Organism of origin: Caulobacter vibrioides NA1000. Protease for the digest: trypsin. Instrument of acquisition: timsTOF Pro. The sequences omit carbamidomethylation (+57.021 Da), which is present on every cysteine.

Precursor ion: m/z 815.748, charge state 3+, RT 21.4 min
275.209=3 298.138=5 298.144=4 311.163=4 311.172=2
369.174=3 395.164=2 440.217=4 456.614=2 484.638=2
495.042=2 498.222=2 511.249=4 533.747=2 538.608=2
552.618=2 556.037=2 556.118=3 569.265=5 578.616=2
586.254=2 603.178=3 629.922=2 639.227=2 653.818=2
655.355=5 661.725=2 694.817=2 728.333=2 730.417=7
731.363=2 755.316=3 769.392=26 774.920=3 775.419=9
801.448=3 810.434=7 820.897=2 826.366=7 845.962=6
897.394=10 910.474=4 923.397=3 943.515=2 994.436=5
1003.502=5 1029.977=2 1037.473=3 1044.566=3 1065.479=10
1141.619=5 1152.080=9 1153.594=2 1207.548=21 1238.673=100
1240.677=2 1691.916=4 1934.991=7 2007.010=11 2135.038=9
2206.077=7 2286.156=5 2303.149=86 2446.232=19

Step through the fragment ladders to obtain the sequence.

Neutral precursor mass: 2444.222 Da, from m/z 815.748 at charge 3+.

y series, reading in from the C-terminus, initial value water plus a proton (19.018):
y2 275.209: +256.191 = tentatively K + K
y 730.417: +455.208 = a gap that this step does not resolve
y 801.448: +71.031 = A
y 943.515: +142.067 = tentatively A + A
y 1044.566: +101.051 = T
y 1141.619: +97.053 = P
y 1238.673: +97.054 = P
y 1934.991: +696.318 = a gap that this step does not resolve
y 2303.149: +368.158 = a gap that this step does not resolve
Interval from the last y ion to the full peptide (MH+): 142.08 = tentatively A + A

b ladder (N-terminus first), start = proton (1.007):
b 311.172: +310.165 = a gap that this step does not resolve
b 440.217: +129.045 = E
b 511.249: +71.032 = A
b 755.316: +244.067 = maybe D + E; order not shown
b 826.366: +71.050 = A
b 897.394: +71.028 = A
b 994.436: +97.042 = P
b 1065.479: +71.043 = A
b 1207.548: +142.069 = tentatively A + A

Joining the ladders at b 311.172 and y 2303.149: 168.08 = maybe A + P; order not shown

The steps fix (142.08 Da)(168.08 Da)EA(244.067 Da)AAPA(142.069 Da)PPT(142.067 Da)A(455.208 Da)(256.191 Da), where a mass stands for residues that they leave open.

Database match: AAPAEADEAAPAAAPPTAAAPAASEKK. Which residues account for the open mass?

AA weighs 142.074, for the gap of 142.08.
PA weighs 168.090, for the gap of 168.08.
DE weighs 244.070, for the gap of 244.067.
AA weighs 142.074, for the gap of 142.069.
AA weighs 142.074, for the gap of 142.067.
PAASE weighs 455.202, for the gap of 455.208.
KK weighs 256.190, for the gap of 256.191.
Whole peptide: calculated 2444.218 Da, measured 2444.222.

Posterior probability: 99%
Assigned peaks: 275.209: y2 | 730.417: y7 | 801.448: y8 | 943.515: y10 | 1044.566: y11 | 1141.619: y12 | 1238.673: y13 | 655.355: y14++ | 774.920: y17++ | 810.434: y18++ | 845.962: y19++ | 910.474: y20++ | 1934.991: y21 | 1003.502: y22++ | 2135.038: y23 | 2206.077: y24 | 2303.149: y25 | 1152.080: y25++ | 311.172: b4 | 440.217: b5 | 511.249: b6 | 755.316: b8 | 826.366: b9 | 897.394: b10 | 994.436: b11 | 1065.479: b12 | 1207.548: b14 | 2286.156: y25-NH3 | 298.138: int PAE | 369.174: int APAE